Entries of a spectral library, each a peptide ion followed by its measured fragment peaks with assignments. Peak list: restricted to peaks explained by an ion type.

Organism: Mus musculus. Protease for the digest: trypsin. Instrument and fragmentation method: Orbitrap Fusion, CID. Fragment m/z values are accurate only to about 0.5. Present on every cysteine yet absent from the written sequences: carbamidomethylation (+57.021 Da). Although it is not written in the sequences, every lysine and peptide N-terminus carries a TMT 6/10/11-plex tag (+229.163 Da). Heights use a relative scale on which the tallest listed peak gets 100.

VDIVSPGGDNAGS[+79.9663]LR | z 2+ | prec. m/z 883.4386
834.48 <100> (parent-H3PO4^2)
1380.70 <5> (b13-H3PO4)
444.30 <4> (b2)
656.58 <4> (b4)
743.59 <4> (b5)
1069.69 <4> (b9)
455.36 <2> (y3)
P(correct): 90%
Alternatives: VDIVS[+79.9663]PGGDNAGSLR (prob. 5%)

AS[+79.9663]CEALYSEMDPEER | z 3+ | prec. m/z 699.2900
552.90 <100> (b7^2)
941.43 <60> (b6)
776.30 <54> (y6)
645.26 <53> (y5)
660.97 <38> (b9^2)
667.01 <36> (parent-H3PO4^3)
530.21 <34> (y4)
471.31 <28> (b6^2)
777.27 <28> (y6 isotope)
1104.52 <24> (b7)
646.32 <23> (y5 isotope)
992.33 <17> (y8)
578.69 <16> (y9^2)
942.40 <15> (b6 isotope)
670.69 <14> (y11^2)
905.22 <11> (y7)
531.37 <10> (y4 isotope)
726.45 <10> (b10^2)
1105.53 <9> (b7 isotope)
906.07 <6> (y7 isotope)
496.77 <5> (y8^2)
P(correct): 99%

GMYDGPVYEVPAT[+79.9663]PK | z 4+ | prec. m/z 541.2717
607.48 <100> (y8^2)
411.84 <95> (y5^2)
516.92 <76> (parent-H3PO4^4)
558.41 <55> (y8-H3PO4^2)
237.26 <54> (y2^2)
525.72 <53> (y7^2)
473.34 <51> (y2)
475.41 <50> (b7^2)
461.48 <49> (y6^2)
753.40 <33> (b5)
621.47 <33> (b9^2)
671.07 <33> (b10^2)
425.82 <25> (b6^2)
466.32 <25> (b7-H2O^2)
476.94 <22> (y7-H3PO4^2)
662.08 <20> (b10-H2O^2)
612.61 <17> (b9-H2O^2)
278.91 <15> (y3-H3PO4^2)
949.42 <15> (b7)
547.76 <13> (b8-H2O^2)
557.21 <13> (b8^2)
931.52 <13> (b7-H2O)
376.33 <12> (y1)
754.44 <10> (b5 isotope)
474.32 <9> (y2 isotope)
696.37 <9> (b4)
1340.66 <9> (b10)
362.91 <6> (y5-H3PO4^2)
950.47 <6> (b7 isotope)
705.38 <5> (y10^2)
1341.66 <5> (b10 isotope)
327.90 <5> (y3^2)
418.12 <5> (b2)
581.26 <4> (b3)
932.43 <3> (b7-H2O isotope)
1241.50 <3> (b9)
697.33 <3> (b4 isotope)
1242.57 <2> (b9 isotope)
P(correct): 99%

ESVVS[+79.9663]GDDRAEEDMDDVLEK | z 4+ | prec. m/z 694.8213
1030.51 <100> (b16^2)
505.30 <80> (y2)
618.47 <60> (y3)
376.27 <40> (y1)
1079.76 <37> (b17^2)
728.13 <35> (b11^2)
792.55 <21> (b12^2)
628.15 <19> (b9^2)
849.90 <19> (b13^2)
506.44 <15> (y2 isotope)
670.49 <12> (parent-H3PO4^4)
661.93 <9> (y9^2)
545.35 <3> (b3)
377.36 <3> (y1 isotope)
P(correct): 85%
Alternatives: ES[+79.9663]VVSGDDRAEEDMDDVLEK (prob. 10%)